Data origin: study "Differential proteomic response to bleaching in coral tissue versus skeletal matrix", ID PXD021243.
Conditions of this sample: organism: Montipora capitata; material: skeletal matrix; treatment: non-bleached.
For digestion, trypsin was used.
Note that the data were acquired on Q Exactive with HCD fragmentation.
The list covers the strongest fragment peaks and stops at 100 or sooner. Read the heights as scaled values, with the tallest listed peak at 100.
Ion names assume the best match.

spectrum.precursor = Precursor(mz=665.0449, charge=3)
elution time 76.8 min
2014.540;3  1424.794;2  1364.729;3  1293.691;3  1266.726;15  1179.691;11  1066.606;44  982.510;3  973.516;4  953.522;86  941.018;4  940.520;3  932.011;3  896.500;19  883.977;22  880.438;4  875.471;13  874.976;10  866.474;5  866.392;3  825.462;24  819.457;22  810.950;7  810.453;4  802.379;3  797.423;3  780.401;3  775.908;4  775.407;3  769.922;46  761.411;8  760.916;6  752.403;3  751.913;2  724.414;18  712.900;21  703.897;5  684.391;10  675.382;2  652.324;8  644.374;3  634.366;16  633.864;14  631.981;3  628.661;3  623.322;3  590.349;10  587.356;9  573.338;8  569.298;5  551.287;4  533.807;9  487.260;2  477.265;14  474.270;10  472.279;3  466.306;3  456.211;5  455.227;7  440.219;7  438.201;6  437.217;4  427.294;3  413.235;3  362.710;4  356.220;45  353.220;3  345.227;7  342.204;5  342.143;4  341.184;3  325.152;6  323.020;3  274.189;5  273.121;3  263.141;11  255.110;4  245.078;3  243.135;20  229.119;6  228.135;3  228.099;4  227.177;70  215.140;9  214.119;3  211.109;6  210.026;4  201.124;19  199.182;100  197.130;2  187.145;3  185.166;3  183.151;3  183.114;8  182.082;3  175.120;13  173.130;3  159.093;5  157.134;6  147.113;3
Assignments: y1 +R 175.120, y2 +V 274.189, y3 +A 345.227, y4 +E 474.270, y5 +L 587.356, y6 +H 724.414, y6(2+) 362.710, y7 +T 825.462, y7(2+) 413.235, y8 +A 896.500, y9 +G 953.522, y9(2+) 477.265, y10 +L 1066.606, y10(2+) 533.807, y11 +L 1179.691, y11(2+) 590.349, y12 +S 1266.726, y12(2+) 633.864, y13(2+) +T 684.391, y14 +G 1424.794, y14(2+) 712.900, y15(2+) +N 769.922, y16(2+) +V 819.457, y17(2+) +E 883.977, y18(2+) +L 940.520, b2 +IL 227.177, b3 +E 356.220, y13-H2O(2+) 675.382, y15-H2O(2+) 760.916, y15-NH3(2+) 761.411, y16-H2O(2+) 810.453, y16-NH3(2+) 810.950, y17-H2O(2+) 874.976, y17-NH3(2+) 875.471, y18-NH3(2+) 932.011, b15-NH3(2+) 751.913, a2 199.182, internal SL-CO 173.130, internal SL-H2O 183.114, internal SL 201.124, internal EV-H2O 211.109, internal VN 214.119, internal LE-CO 215.140, internal EV 229.119, internal LE 243.135, internal NGT-H2O 255.110, internal NGT 273.121, internal LEV 342.204, y12(2+) iso1 634.366, y18(2+) iso1 941.018
Proposed peptide: ILEVNGTSLLGATHLEAVR (0.99)
Mods: none | Elemental formula: C87H149N25O28 | Calculated monoisotopic mass: 1992.1004 Da | Neutral mass: 1992.113 Da | Order not shown by the fragments: none